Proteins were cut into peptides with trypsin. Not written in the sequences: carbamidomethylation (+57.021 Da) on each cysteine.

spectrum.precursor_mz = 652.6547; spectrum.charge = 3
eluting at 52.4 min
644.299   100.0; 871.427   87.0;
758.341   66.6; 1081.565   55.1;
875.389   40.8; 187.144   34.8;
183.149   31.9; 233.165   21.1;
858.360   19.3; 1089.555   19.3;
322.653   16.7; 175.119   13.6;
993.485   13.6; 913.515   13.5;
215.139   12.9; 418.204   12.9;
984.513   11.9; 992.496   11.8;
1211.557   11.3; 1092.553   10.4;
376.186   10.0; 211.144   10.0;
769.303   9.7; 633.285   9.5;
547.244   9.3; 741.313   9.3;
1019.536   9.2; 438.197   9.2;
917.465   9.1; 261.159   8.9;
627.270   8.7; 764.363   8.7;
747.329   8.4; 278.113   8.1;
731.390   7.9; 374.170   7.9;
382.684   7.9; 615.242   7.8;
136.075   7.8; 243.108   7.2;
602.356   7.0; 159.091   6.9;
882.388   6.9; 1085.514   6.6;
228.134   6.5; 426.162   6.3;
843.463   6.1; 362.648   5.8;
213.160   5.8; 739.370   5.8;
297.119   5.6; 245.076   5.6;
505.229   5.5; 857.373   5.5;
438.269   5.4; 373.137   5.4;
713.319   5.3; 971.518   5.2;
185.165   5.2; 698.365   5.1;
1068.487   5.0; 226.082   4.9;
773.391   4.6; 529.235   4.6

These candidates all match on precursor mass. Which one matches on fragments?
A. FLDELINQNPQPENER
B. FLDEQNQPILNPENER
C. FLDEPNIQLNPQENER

(B)

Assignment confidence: 0.99
Peak identities: 644.299 -> y5, 871.427 -> y7, 758.341 -> y6, 1081.565 -> y9, 875.389 -> b7, 183.149 -> internal PI-CO, 233.165 -> a2, 858.360 -> b7-NH3, 322.653 -> y5++, 175.119 -> y1, 418.204 -> y3, 984.513 -> y8, 376.186 -> b3, 211.144 -> internal PI, 633.285 -> b5, 547.244 -> y4, 741.313 -> y6-NH3, 261.159 -> b2, 627.270 -> y5-NH3, 747.329 -> b6, 243.108 -> internal QN, 228.134 -> internal LN, 245.076 -> internal DE, 505.229 -> b4, 857.373 -> b7-H2O, 438.269 -> internal PILN, 373.137 -> internal DEQ, 529.235 -> y4-H2O